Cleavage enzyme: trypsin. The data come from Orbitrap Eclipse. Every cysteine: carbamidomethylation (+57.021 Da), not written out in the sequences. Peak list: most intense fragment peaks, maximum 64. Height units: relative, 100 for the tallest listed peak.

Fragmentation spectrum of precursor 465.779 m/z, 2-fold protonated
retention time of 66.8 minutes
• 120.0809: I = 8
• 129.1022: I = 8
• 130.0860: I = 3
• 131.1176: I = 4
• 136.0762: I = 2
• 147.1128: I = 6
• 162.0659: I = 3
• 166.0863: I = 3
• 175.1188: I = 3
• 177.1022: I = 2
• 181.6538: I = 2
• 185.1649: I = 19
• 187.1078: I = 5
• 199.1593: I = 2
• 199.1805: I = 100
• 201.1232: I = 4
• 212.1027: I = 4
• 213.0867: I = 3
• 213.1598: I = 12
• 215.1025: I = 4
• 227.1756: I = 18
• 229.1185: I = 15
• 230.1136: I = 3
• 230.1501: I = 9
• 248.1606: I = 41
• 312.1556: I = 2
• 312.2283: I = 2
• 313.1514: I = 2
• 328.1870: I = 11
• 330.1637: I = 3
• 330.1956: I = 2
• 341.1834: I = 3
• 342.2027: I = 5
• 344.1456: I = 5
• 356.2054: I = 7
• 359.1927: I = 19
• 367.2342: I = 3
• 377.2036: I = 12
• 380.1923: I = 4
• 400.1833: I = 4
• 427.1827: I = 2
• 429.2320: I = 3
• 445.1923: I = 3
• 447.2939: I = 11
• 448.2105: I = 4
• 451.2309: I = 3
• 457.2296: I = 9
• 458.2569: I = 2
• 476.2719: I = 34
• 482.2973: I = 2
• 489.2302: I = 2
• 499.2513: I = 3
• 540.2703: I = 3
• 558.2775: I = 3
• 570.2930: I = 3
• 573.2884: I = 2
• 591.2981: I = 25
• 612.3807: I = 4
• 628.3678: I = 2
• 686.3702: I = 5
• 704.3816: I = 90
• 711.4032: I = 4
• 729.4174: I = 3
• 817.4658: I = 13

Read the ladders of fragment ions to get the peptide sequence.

The precursor's neutral mass is 929.543 Da, given m/z 465.779 and charge 2+.

Here is the y series, read from the C-terminus and starting from water plus a proton (19.018):
y1 147.1128: +128.0950 = K
y2 248.1606: +101.0478 = T
y3 377.2036: +129.0430 = E
y4 476.2719: +99.0683 = V
y5 591.2981: +115.0262 = D
y6 704.3816: +113.0835 = L/I
y7 817.4658: +113.0842 = L/I
The last y ion falls 113.08 short of MH+, which corresponds to L/I

Match = LILDVETK, mass (calc.) = 929.543 Da. Note that the steps do not separate L from I.

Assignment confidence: 99%
Fragment ions: 147.11 = y1, 248.16 = y2, 377.20 = y3, 476.27 = y4, 591.30 = y5, 704.38 = y6, 817.47 = y7, 227.18 = b2, 129.10 = y1-H2O, 130.09 = y1-NH3, 230.15 = y2-H2O, 359.19 = y3-H2O, 458.26 = y4-H2O, 573.29 = y5-H2O, 686.37 = y6-H2O, 199.18 = a2, 187.11 = internal-DV-CO, 201.12 = internal-LD-CO, 215.10 = internal-DV, 229.12 = internal-LD, 312.16 = internal-VET-H2O, 328.19 = internal-LDV, 330.16 = internal-VET, 342.20 = internal-ILD, 344.15 = internal-DVE, 445.19 = internal-DVET, 457.23 = internal-LDVE